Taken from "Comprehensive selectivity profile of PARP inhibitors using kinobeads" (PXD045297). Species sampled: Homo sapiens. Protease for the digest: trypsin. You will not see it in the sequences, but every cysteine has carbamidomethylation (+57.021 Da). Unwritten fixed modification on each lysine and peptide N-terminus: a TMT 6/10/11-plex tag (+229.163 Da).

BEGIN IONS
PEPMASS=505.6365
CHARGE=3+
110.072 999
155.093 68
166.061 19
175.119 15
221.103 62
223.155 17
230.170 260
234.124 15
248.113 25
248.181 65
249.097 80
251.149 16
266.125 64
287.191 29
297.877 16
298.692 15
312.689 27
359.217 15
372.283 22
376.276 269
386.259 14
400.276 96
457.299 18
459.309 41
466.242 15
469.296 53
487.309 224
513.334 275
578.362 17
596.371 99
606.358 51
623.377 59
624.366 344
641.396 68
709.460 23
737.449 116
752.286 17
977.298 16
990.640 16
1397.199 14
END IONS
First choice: GLSHLHQHK (99%)
Modifications: only the fixed ones; Monoisotopic mass: 1513.8883 Da; Precursor error: -0.4 ppm; Taxon: Homo sapiens; Observed mass: 1513.888 Da; Order not shown by the fragments: none
Peak assignments:
110.07 → immonium H
223.16 → int HL-CO
230.17 → cleaved tag
251.15 → int HL
266.13 → int HQ
287.19 → b1
312.69 → b4^2
372.28 → a2
376.28 → y1
400.28 → b2
459.31 → a3
469.30 → b3-H2O
487.31 → b3
513.33 → y2
596.37 → a4
606.36 → b4-H2O
624.37 → b4
641.40 → y3
709.46 → a5
737.45 → b5